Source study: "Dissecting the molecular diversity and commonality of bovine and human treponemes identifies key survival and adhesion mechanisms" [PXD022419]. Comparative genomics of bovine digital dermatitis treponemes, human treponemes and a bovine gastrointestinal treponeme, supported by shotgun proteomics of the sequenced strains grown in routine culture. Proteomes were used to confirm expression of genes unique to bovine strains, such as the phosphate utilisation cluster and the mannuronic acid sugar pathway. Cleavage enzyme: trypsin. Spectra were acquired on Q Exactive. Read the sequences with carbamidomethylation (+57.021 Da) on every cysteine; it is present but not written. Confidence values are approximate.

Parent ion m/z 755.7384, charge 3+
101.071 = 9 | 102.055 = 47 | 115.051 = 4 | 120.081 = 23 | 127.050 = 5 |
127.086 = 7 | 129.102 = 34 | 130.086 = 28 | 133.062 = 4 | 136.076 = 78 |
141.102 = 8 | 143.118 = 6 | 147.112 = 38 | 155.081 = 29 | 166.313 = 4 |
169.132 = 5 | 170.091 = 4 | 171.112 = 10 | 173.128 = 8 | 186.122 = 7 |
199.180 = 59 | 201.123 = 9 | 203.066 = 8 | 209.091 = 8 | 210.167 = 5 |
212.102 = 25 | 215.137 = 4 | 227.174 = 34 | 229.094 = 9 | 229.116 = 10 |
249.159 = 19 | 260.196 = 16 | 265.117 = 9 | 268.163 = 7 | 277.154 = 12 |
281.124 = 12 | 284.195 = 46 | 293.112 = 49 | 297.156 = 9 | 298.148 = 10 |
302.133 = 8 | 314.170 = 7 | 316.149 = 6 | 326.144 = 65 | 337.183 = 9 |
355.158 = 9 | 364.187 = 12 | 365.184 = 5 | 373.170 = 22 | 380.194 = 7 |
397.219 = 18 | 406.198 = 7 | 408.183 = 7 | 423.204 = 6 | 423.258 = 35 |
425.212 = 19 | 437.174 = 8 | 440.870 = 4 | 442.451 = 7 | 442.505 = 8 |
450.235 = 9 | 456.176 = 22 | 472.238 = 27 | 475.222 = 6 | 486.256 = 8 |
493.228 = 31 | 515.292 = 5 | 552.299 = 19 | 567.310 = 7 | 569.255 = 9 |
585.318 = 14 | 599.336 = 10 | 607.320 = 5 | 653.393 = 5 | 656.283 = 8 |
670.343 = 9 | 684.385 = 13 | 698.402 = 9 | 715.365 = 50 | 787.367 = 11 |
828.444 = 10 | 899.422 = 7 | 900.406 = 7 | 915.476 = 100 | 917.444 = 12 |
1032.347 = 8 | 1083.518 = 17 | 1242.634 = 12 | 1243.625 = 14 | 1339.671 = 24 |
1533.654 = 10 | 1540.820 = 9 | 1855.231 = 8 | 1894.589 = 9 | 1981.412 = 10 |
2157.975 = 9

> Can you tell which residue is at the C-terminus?
K = lysine.

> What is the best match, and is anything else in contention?
ILGLSDVVEPGGNVSLYEYIK (high)

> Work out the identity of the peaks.
- 102.055: immonium E
- 129.102: y1-18
- 130.086: y1-17
- 136.076: immonium Y
- 147.112: y1
- 199.180: a2
- 212.102: int PGG
- 227.174: b2
- 260.196: y2
- 284.195: b3
- 302.133: int SDV
- 314.170: int DVV
- 316.149: int LSD
- 326.144: int PGGN
- 364.187: int SLY
- 373.170: int GLSD
- 406.198: int LYE
- 423.258: y3
- 425.212: int PGGNV
- 456.176: int YEY
- 493.228: int SLYE
- 552.299: y4
- 569.255: int LYEY
- 599.336: b6
- 670.343: y12^2
- 698.402: b7
- 715.365: y5
- 828.444: y6
- 915.476: y7
- 1242.634: y11
- 1339.671: y12

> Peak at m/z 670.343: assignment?
The peak at m/z 670.343 is assigned to y12^2, which represents the last 12 residues (PGGNVSLYEYIK), charge 2+.

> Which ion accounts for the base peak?
The signal at m/z 915.476 is annotated y7: the last 7 residues (SLYEYIK), charge 1+.

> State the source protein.
PpiC domain-containing protein (HMPREF9195_00652, A0AA87NS34, Treponema medium), residues 297 to 317.